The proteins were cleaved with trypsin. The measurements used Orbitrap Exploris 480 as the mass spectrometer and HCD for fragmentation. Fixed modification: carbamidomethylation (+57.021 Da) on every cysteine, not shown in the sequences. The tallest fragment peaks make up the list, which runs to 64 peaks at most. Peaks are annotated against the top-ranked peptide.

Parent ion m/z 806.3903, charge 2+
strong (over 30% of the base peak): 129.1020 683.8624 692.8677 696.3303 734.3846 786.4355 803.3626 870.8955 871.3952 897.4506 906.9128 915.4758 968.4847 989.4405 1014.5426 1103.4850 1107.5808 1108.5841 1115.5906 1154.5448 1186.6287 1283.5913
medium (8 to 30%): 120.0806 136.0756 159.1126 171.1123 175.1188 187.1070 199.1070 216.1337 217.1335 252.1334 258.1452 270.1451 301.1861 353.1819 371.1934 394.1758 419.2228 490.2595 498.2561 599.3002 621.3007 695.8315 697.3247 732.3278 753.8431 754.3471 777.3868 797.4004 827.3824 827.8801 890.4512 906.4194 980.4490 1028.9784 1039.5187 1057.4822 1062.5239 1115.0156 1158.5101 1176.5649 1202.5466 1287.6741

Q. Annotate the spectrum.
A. 129.1020 y1-H2O, 136.0756 Imm-Y, 171.1123 b2, 216.1337 y2-H2O, 258.1452 b3, 419.2228 y4, 490.2595 y5, 621.3007 y6, 734.3846 y7, 897.4506 y8, 968.4847 y9, 1039.5187 y10, 1154.5448 y11, 1283.5913 y12

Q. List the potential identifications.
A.
  LGSAEDAAYLMANASK (confident)
Probable second peptide in the scan: IDPTATVEGTDVIGPK [z=2] - 301.1861 y3, 498.2561 b5, 599.3002 b6, 786.4355 y8, 915.4758 y9, 1014.5426 y10, 1115.5906 y11, 1186.6287 y12, 1287.6741 y13